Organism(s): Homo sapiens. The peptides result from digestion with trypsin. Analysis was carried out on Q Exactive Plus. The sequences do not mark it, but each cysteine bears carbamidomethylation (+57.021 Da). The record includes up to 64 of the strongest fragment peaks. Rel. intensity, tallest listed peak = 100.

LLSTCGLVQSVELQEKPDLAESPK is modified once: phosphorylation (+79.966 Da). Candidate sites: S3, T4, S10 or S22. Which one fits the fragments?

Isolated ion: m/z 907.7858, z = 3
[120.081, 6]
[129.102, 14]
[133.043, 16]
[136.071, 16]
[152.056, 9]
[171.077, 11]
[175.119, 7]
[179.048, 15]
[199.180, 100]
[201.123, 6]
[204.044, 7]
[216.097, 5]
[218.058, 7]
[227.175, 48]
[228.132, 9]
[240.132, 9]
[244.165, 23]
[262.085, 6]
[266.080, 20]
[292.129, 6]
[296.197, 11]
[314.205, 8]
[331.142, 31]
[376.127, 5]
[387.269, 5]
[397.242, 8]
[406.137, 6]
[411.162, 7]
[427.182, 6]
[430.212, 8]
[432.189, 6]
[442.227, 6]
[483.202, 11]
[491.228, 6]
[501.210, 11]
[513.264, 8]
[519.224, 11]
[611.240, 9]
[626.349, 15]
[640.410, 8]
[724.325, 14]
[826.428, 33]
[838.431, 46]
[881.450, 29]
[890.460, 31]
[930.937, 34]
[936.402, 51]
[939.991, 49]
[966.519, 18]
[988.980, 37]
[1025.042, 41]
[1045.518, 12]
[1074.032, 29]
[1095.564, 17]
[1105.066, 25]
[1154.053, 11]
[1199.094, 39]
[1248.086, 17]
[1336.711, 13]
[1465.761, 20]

With the modification on S22 there is a fit to y5 at 611.240, y6 at 724.325 and y8 at 936.402; with it on S10 there is not. The site that agrees with y8 at 936.402, y17²⁺ at 988.980 and y19²⁺ at 1074.032 is S22 and not T4. The signal assigned to y8 at 936.402, y17²⁺ at 988.980 and y19²⁺ at 1074.032 is compatible with S22 and not with S3. S22 is the modified position, so the peptide reads LLSTCGLVQSVELQEKPDLAES[+79.9663]PK.

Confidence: 0.99
Explained peaks: 129.102 (y1-H2O); 133.043 (immonium C(cam)); 199.180 (a2); 201.123 (int(LS)); 216.097 (int(QS)); 218.058 (int(CG)); 227.175 (b2); 228.132 (int(VQ)); 244.165 (y2); 262.085 (int(TC)); 296.197 (b3-H2O); 314.205 (b3); 331.142 (int(CGL)); 397.242 (b4-H2O); 406.137 (int(STCG)); 411.162 (y3); 430.212 (int(CGLV)); 432.189 (int(TCGL)); 442.227 (y4-H3PO4); 513.264 (y5-H3PO4); 611.240 (y5); 626.349 (y6-H3PO4); 724.325 (y6); 826.428 (y15-H3PO4²⁺); 838.431 (y8-H3PO4); 890.460 (y16-H3PO4²⁺); 930.937 (y16-NH3²⁺); 936.402 (y8); 939.991 (y17-H3PO4²⁺); 966.519 (y9-H3PO4); 988.980 (y17²⁺); 1025.042 (y19-H3PO4²⁺); 1045.518 (y18²⁺); 1074.032 (y19²⁺); 1095.564 (y10-H3PO4); 1105.066 (y20-H3PO4²⁺); 1154.053 (y20²⁺); 1199.094 (y22-H3PO4²⁺); 1248.086 (y22²⁺); 1336.711 (y12-H3PO4); 1465.761 (y13-H3PO4)